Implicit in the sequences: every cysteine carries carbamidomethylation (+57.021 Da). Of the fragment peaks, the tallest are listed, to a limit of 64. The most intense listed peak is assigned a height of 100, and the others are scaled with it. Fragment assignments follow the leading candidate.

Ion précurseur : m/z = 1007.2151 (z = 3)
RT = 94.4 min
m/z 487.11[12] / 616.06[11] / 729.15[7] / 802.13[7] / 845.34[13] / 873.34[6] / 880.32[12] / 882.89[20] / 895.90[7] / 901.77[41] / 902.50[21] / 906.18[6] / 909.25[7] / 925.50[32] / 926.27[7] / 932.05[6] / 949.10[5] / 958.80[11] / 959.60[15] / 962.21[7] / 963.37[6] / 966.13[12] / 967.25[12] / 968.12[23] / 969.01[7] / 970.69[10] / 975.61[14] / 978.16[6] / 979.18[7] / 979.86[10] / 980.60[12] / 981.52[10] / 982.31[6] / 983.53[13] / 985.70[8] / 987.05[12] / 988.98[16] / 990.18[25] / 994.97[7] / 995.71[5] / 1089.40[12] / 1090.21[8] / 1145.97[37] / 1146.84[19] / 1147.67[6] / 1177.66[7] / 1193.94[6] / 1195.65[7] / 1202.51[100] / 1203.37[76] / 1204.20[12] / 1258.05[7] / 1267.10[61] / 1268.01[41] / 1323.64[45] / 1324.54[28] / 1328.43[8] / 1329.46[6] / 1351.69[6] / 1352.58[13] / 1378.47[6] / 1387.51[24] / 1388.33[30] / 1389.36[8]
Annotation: y5 at 487.11 | y17^2 at 882.89 | y19^2 at 959.60 | a9 at 975.61 | b21^2 at 1089.40 | b22^2 at 1145.97 | b23^2 at 1202.51 | b24^2 at 1267.10 | b25^2 at 1323.64 | b26^2 at 1352.58
Best hit: YISPGPIQFVGPTANAVNHTLLLELGAQV (confident)
Mods: none
Mass error: +1.9 ppm
Explained intensity: 31%
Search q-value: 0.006

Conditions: Digested with trypsin. Tandem mass spectra were obtained by CID. Low-resolution MS/MS; allow 0.5 m/z on fragment masses.